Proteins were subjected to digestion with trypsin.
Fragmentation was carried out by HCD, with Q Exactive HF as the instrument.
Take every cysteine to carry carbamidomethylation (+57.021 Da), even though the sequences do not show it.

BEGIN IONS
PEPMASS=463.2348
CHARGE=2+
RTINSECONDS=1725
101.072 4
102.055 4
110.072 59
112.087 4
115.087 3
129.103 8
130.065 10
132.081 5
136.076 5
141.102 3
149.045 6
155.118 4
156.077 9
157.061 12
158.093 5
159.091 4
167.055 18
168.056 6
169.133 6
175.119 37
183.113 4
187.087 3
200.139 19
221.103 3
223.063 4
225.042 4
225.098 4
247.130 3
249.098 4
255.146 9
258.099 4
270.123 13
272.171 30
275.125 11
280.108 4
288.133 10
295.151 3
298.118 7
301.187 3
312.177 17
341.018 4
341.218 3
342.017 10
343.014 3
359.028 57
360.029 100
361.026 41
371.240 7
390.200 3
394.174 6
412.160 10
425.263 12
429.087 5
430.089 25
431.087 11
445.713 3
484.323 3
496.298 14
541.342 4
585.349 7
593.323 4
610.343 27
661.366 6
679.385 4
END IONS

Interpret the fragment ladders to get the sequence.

Neutral precursor mass: 924.455 Da, from m/z 463.2348 at charge 2+.

y ladder, read from the C-terminal end, beginning with water plus a proton (19.018):
y1 175.119: +156.101 = R
y2 312.177: +137.058 = H
y3 425.263: +113.086 = L/I
y4 496.298: +71.035 = A
y5 610.343: +114.045 = N
Subtracting the last y ion from MH+: 315.12 = perhaps E + W (order unknown)

Putting the steps together: <gap 315.12>NALHR. This is not a full sequence. Each L may be isoleucine.

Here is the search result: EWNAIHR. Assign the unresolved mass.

Gap 315.12 -> EW (315.122)
Calculated mass 924.457 Da; observed 924.455 Da.

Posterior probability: 0.99
Annotated peaks: y1 (175.119), y2 (312.177), y3 (425.263), y4 (496.298), y5 (610.343), y1-NH3 (158.093), y2-NH3 (295.151), y5-NH3 (593.323), y6-NH3++ (390.200), b2-H2O (298.118), b3-H2O (412.160), a1 (102.055), a2 (288.133), immonium H (110.072), immonium R-NH3 (112.087), immonium W (159.091)